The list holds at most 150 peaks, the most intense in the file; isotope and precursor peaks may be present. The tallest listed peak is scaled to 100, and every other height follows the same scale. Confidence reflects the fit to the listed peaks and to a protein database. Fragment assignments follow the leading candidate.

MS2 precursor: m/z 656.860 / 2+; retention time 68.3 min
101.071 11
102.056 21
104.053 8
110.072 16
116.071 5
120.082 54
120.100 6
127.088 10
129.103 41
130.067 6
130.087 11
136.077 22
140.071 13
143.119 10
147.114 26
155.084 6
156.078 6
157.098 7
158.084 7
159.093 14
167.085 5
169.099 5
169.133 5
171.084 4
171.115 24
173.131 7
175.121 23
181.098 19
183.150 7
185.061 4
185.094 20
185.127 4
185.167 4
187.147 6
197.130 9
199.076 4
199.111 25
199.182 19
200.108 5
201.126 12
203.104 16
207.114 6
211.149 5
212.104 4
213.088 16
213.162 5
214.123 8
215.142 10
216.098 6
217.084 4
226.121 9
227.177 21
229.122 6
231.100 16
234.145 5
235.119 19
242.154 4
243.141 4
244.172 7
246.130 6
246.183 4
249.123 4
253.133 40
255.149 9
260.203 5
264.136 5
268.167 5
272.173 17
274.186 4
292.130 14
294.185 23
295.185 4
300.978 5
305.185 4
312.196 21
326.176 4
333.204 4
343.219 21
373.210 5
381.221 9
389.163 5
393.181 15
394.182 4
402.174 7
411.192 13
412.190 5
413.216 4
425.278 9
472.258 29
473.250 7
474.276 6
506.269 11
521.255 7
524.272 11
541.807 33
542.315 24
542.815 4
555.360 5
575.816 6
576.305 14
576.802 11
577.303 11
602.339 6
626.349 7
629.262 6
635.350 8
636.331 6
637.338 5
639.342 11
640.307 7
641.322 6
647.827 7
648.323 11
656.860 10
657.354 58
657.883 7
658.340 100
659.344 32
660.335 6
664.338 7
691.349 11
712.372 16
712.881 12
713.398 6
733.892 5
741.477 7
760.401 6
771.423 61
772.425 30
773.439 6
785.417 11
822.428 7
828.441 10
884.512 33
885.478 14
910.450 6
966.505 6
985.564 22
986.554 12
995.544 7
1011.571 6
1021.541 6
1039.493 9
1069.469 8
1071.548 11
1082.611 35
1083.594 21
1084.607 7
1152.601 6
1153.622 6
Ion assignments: y1 175.121 | y2 272.173 | y3 343.219 | y4 472.258 | y6 771.423 | y7 884.512 | y8 985.564 | y9 1082.611 | y9++ 541.807 | b2 231.100 | y2-NH3 255.149 | b2-H2O 213.088 | b4-H2O 411.192 | b5-H2O 524.272 | a1 102.056 | a2 203.104 | p++ 656.860 | internal-PTL-H2O 294.185 | internal-PTL 312.196 | internal-PTLL 425.278 | immonium W 159.093 | internal-PTL-H2O isotope 295.185 | y6 isotope 772.425
Candidates:
* ETPTLLWEAPR	secure
Elemental formula: C60H93N15O18 | Matched intensity: 26% | Source protein: Lipase maturation factor 2 (LMF2, Q9BU23) | Neutral mass: 1311.705 Da | Cleavage: one end was not made by the enzyme | Order taken from the database: E1-T2, L6-W7

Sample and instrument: The sample was sourced from Homo sapiens. Sample conditions: strain: HK-2; material: cells. Peptides were generated by digestion with trypsin. Note that the data were acquired on Q Exactive with HCD fragmentation.